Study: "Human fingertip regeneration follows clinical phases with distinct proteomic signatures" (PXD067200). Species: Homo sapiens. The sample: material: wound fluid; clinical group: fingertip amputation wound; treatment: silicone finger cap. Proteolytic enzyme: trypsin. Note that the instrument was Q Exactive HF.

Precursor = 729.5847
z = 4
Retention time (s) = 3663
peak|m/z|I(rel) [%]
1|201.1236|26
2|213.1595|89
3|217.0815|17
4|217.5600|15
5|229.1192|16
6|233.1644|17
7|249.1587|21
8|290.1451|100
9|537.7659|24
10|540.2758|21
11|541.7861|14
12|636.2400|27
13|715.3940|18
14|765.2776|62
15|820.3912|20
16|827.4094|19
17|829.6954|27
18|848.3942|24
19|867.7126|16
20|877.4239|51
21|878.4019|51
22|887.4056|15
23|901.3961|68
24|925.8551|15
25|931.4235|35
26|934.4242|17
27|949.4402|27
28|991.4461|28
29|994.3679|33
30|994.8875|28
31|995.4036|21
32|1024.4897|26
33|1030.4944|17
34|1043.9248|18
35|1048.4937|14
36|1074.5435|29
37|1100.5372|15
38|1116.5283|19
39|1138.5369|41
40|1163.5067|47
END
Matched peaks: 290.15 is y2 +DR | 636.24 is y5 +C[Carbamidomethyl]AD | 765.28 is y6 +E | 991.45 is y8 +LL | 1163.51 is y10 +GD | 925.86 is y15++ | 1043.92 is y17++ +VH | 829.70 is y20+++ +LTK[Carboxymethyl] | 213.16 is b2 +LV
Match: LVTDLTK[Carboxymethyl]VHTEC[Carbamidomethyl]C[Carbamidomethyl]HGDLLEC[Carbamidomethyl]ADDR 35%
Measured neutral mass: 2914.310 Da